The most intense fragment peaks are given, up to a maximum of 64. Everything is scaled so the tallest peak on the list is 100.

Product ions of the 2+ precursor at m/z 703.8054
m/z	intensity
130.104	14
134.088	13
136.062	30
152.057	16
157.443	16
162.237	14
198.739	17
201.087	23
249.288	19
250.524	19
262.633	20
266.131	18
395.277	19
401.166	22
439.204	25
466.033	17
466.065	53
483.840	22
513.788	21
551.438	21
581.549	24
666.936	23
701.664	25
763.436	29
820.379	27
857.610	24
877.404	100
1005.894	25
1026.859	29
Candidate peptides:
- AEEAEGPEASSSSR (fairly confident, 90%)
Modifications: none
Formula: C54H87N17O27
Theoretical neutral mass: 1405.5957 Da
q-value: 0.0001
Neutral mass: 1405.596 Da
Order not shown by the fragments: A1-E2, E3-A4, P7-R14
Fragment assignments:
ion	m/z
y8	820.379
y9	877.404
y9^2+	439.204
b2	201.087
b4	401.166

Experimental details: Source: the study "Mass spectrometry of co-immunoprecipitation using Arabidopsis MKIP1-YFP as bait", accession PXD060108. This sample is of Arabidopsis thaliana origin. Protease: trypsin. Instrument used: Q Exactive. Fragments with a clear isotope pattern were recalculated as singly charged ions.